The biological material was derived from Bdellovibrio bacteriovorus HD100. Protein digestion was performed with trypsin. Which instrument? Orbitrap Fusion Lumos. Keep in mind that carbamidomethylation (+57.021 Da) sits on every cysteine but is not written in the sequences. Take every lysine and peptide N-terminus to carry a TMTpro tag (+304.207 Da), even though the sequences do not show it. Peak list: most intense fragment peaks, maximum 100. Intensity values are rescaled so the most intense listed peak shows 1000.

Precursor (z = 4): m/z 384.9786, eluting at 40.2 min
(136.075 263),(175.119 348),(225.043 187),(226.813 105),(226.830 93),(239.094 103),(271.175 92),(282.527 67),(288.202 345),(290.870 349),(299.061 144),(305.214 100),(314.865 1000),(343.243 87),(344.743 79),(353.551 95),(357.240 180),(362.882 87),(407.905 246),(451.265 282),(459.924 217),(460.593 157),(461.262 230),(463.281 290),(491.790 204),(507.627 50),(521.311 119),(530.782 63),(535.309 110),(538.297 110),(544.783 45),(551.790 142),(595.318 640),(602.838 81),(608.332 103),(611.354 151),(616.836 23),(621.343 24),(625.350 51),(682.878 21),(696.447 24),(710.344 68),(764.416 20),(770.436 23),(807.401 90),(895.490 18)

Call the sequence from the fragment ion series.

Since the precursor at m/z 384.9786 has charge 4+, its neutral mass is 1535.885 Da.

Reading the y ions from the C-terminus, with water plus a proton (19.018) as the start:
y1 175.119: +156.101 = R
y2 288.202: +113.083 = L/I
y3 451.265: +163.063 = Y
y4 538.297: +87.032 = S
y5 595.318: +57.021 = G
y6 710.344: +115.026 = D
y7 807.401: +97.057 = P
Between the last y ion and the whole peptide (MH+): 729.49 = a stretch that the mass alone does not identify

These steps get as far as {729.49}PDGSYLR, leaving the gaps open. Leu and Ile weigh the same, so both are written L.

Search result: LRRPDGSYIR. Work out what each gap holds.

The gap of 729.49 is [+304.2071]-LRR, calculated 729.493.
Peptide mass: 1535.886 Da (calculated).

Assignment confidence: 99%
Fragment ions: 136.075 immonium Y | 175.119 y(1) | 271.175 y(2)-NH3 | 288.202 y(2) | 305.214 tag ion | 314.865 b(5)+++ | 357.240 b(3)-NH3++ | 362.882 b(7)+++ | 451.265 y(3) | 463.281 b(5)-NH3++ | 491.790 b(6)-NH3++ | 535.309 b(7)-NH3++ | 538.297 y(4) | 551.790 y(9)-NH3++ | 595.318 y(5) | 616.836 b(8)-NH3++ | 625.350 b(8)++ | 710.344 y(6) | 807.401 y(7)